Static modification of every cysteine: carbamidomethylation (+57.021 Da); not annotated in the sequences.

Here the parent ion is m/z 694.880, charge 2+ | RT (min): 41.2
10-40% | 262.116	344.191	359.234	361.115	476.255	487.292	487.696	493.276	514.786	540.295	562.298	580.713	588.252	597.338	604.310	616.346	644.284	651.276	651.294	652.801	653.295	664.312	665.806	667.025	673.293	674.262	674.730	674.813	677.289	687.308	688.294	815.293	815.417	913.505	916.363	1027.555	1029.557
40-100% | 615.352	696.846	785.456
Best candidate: LTFNQGIQQALR
Confidence in the match: confident
Alternatives: -
Calculated mass: 1387.7572 Da | Intensity explained: 40% | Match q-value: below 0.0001 | Neutral mass: 1387.745 Da | Residues the ladder does not order: L1-F3, G6-I7, A10-R12
Fragment ions:
785.456,y7
615.352,y5
1027.555,y9
913.505,y8
487.292,y4
604.310,b5
359.234,y3
476.255,b4
344.191,b3-H2O

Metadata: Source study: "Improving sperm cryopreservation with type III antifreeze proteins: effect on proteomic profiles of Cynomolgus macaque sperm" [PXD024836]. Recorded for this sample: organism: Macaca fascicularis; material: sperm. Enzyme: trypsin. Data were collected on timsTOF Pro.